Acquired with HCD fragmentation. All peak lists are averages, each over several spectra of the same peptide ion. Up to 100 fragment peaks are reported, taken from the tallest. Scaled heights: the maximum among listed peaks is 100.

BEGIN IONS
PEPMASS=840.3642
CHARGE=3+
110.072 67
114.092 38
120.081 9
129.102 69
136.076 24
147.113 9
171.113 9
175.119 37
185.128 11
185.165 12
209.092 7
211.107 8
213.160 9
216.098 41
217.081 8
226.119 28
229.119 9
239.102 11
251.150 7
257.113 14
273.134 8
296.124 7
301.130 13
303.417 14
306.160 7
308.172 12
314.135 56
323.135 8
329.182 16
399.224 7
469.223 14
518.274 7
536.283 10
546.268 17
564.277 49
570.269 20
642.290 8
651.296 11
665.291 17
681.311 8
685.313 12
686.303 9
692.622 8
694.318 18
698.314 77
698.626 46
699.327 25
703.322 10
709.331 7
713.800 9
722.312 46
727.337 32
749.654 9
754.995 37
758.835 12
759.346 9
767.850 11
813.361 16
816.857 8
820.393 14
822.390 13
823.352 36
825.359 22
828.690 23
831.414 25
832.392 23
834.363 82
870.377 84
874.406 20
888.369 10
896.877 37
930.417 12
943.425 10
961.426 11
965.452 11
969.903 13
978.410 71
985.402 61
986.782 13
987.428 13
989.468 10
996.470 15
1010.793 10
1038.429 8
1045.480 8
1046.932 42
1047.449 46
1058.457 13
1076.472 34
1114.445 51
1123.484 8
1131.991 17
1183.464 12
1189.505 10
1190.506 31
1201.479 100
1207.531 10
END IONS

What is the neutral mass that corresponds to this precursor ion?
Mass (neutral) 2518.071 Da, computed as (m/z − 1.00728) × 3.

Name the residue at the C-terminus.
The residue is arginine (R).

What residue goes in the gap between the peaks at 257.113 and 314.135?
With a residue mass of 57.021, glycine (G) matches the gap of 57.022.

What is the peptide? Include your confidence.
1. (+42.01)-VDGLHYFSDNKSEDGDQTYMR [very high, 99%]

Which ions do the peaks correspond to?
Imm-H (110.072) | a1 (114.092) | Imm-F (120.081) | Imm-Y (136.076) | int. GL (171.113) | y1 (175.119) | int. SE (217.081) | a2 (229.119) | b2-H2O (239.102) | int. LH (251.150) | b2 (257.113) | int. HY-CO (273.134) | b3-H2O (296.124) | int. HY (301.130) | y2 (306.160) | int. GLH (308.172) | b3 (314.135) | y3 (469.223) | a5 (536.283) | b5-H2O (546.268) | b5 (564.277) | y4 (570.269) | b11-NH3++ (651.296) | y11++ (665.291) | b12-H2O++ (694.318) | b12++ (703.322) | b6-H2O (709.331) | y12-NH3++ (713.800) | y12++ (722.312) | b6 (727.337) | y19+++ (754.995) | b13-H2O++ (758.835) | b13-H2O++ M+1 (759.346) | b13++ (767.850) | y6 (813.361) | b14++ (825.359) | prec-H2O+++ (834.363) | y7 (870.377) | b7 (874.406) | y15-NH3++ (888.369) | y15++ (896.877) | b8-H2O (943.425) | y16-NH3++ (969.903) | y16++ (978.410) | y8 (985.402) | y17-NH3++ (1038.429) | y17++ (1046.932) | y17++ M+1 (1047.449) | b9-H2O (1058.457) | b9 (1076.472) | y9 (1114.445) | y19-NH3++ (1123.484) | y19++ (1131.991) | y10-H2O (1183.464) | y20++ (1189.505) | b10 (1190.506) | y10 (1201.479)